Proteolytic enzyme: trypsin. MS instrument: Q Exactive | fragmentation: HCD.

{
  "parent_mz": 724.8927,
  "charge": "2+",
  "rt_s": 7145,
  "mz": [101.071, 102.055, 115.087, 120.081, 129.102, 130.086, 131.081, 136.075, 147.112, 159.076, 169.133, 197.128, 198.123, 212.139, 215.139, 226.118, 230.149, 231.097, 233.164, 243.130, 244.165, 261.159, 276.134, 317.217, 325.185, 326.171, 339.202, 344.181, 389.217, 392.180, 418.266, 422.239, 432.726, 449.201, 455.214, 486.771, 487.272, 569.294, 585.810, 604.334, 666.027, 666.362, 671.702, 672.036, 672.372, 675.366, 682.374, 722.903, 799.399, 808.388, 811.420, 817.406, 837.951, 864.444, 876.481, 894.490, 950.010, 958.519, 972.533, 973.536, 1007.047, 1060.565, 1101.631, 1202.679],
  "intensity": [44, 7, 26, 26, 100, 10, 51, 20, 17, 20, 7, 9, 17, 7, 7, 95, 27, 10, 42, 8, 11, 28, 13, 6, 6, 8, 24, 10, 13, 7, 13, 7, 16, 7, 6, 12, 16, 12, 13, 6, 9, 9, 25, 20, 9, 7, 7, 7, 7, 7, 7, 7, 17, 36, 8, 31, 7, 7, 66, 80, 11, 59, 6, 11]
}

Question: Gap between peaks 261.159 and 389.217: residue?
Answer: The gap equals 128.058 and corresponds to glutamine (Q), which has a residue mass of 128.059.

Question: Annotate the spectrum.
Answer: 101.07 = imm Q; 120.08 = imm F; 129.10 = y1-H2O; 130.09 = y1-NH3; 136.08 = imm Y; 147.11 = y1; 233.16 = a2; 244.17 = y2; 261.16 = b2; 325.19 = int QPV; 389.22 = b3; 422.24 = int QPVP; 432.73 = y8++; 449.20 = int PYST; 585.81 = y11-H2O++; 604.33 = y6; 864.44 = y8; 1060.57 = y10

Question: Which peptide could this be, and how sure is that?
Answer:
- LFQPVPYSTATPK - 99%

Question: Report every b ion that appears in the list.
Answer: b2 and b3.

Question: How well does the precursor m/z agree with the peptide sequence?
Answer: Using the theoretical m/z of 724.8928, one obtains an error of -0.2 ppm.